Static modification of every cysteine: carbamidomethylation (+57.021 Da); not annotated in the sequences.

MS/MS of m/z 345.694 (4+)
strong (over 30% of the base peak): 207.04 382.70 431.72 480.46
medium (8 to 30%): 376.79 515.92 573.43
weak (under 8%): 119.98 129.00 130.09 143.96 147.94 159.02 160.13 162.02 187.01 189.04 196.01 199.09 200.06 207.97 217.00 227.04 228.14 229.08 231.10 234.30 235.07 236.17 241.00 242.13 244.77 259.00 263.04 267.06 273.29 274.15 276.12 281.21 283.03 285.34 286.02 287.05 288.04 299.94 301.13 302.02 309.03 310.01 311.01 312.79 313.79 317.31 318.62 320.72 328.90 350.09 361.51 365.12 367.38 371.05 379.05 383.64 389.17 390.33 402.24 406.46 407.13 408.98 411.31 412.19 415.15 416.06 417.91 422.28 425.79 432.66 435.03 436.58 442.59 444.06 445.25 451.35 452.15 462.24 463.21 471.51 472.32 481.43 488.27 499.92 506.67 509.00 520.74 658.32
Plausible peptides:
  SFDAGSKAKVIKE (prob. 0.99)
Modified residues: none
Share of listed intensity explained: 63%
Protein's organism: Schizosaccharomyces pombe
Measured neutral mass: 1378.747 Da
Order not fixed by the main ion series: G5-K9
Labelled peaks: b8++ or y11+++ (382.70); y9++ (480.46); y12+++ (431.72); a2 (207.04); y10++ (515.92); y11-H2O+++ (376.79); y11++ (573.43); b2 (235.07); y3 (389.17); imm. F (119.98); y2 (276.12); y1 (147.94); y4 (488.27)

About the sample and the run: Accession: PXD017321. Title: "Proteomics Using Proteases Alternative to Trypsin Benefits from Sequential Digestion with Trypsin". Derived from Schizosaccharomyces pombe OY26. Recorded for this sample: strain: oy26; material: whole cell lysate; extract: in-gel digest with GluC. The digesting enzyme was Glu-C. The instrument was LTQ Orbitrap Elite, and the fragmentation method was CID. Fragment m/z values are accurate only to about 0.5.